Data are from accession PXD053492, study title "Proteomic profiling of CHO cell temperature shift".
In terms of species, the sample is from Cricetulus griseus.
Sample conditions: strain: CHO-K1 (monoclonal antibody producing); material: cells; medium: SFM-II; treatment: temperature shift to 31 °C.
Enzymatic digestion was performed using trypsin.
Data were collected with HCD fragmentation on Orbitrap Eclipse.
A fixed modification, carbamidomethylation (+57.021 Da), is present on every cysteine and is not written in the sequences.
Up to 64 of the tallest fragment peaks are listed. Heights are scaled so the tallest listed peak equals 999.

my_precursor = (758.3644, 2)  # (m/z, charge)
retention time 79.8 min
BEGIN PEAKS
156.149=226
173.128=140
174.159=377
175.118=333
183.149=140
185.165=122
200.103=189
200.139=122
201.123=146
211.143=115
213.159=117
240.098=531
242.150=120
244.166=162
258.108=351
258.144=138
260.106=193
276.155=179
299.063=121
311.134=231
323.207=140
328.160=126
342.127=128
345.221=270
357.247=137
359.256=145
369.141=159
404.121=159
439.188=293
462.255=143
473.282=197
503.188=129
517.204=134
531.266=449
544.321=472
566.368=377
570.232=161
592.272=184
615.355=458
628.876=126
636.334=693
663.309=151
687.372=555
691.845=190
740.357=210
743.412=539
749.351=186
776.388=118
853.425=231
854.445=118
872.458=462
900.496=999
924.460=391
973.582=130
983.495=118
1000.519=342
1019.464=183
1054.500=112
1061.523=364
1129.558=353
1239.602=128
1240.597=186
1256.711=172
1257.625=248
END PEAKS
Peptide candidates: {"DEPLHALYDSVEK": 0.99}
Formula: C67H102N16O24; Theoretical neutral mass: 1514.7253 Da; Precursor mass error: -7.3 ppm; Matched intensity: 26%; Bond coverage: 8 of 12; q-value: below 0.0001; Protein: Asparagine synthetase [glutamine-hydrolyzing] (ASNS, P19891); Organism: Cricetulus griseus; Measured neutral mass: 1514.714 Da
Interpreted peaks: y11++ = 636.334; y9++ = 531.266; y8 = 924.460; y9 = 1061.523; y7 = 853.425; y6 = 740.357; y12-H2O++ = 691.845; b11 = 1240.597; prec-H2O++ = 749.351; b5 = 592.272; y2 = 276.155; b6 = 663.309; y4 = 462.255; y2-H2O = 258.144; b3 = 342.127; b7 = 776.388; b9 = 1054.500
Looks chimeric with: EQAQMVQSLQEQEQAAQGLR, charge 3, m/z 758.04; its peaks: y1 = 175.118; b2 = 258.108; y3 = 345.221; y4 = 473.282; y5 = 544.321; y6 = 615.355; y7 = 743.412; y8 = 872.458; y9 = 1000.519; y10 = 1129.558; y11 = 1257.625